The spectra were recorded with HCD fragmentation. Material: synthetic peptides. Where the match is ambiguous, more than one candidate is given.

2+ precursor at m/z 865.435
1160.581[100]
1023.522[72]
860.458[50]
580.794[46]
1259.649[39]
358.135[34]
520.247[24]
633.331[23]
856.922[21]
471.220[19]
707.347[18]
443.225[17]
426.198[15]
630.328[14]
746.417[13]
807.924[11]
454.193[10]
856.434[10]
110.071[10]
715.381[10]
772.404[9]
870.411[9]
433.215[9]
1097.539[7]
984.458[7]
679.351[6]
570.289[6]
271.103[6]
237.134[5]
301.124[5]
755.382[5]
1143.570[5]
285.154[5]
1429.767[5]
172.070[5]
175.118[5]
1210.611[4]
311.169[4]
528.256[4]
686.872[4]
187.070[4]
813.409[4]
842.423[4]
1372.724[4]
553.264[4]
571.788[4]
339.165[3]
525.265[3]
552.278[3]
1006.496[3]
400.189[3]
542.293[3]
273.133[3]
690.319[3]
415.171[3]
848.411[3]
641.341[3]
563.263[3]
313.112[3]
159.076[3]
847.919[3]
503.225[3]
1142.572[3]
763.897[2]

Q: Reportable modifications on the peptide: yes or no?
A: Nope.

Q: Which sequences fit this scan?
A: DANGLVHYNIISGNSR
Probability: 0.99

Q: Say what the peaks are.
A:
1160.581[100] y10
1023.522[72] y9
860.458[50] y8
580.794[46] y10 2+
1259.649[39] y11
358.135[34] b4
520.247[24] y5
633.331[23] y6
856.922[21] prec-NH3 2+
471.220[19] b5
707.347[18] b7
443.225[17] a5
426.198[15] none
630.328[14] y11 2+
746.417[13] y7
807.924[11] y15 2+
454.193[10] b5-NH3
856.434[10] prec-H2O 2+
110.071[10] immonium H
715.381[10] y13 2+
772.404[9] y14 2+
870.411[9] b8
433.215[9] y4
1097.539[7] b10
984.458[7] b9
679.351[6] a7
570.289[6] b6
271.103[6] none
237.134[5] internal-VH
301.124[5] none
755.382[5] none
1143.570[5] none
285.154[5] internal-NGL
1429.767[5] y13
172.070[5] internal-NG
175.118[5] y1
1210.611[4] b11
311.169[4] none
528.256[4] internal-HYNI
686.872[4] y12 2+
187.070[4] b2
813.409[4] none
842.423[4] none
1372.724[4] y12
553.264[4] b6-NH3
571.788[4] y10-H2O 2+
339.165[3] none
525.265[3] none
552.278[3] b6-H2O
1006.496[3] y9-NH3
400.189[3] none
542.293[3] a6
273.133[3] none
690.319[3] b7-NH3
415.171[3] internal-HYN
848.411[3] none
641.341[3] none
563.263[3] none
313.112[3] none
159.076[3] a2
847.919[3] none
503.225[3] y5-NH3
1142.572[3] y10-H2O
763.897[2] y14-NH3 2+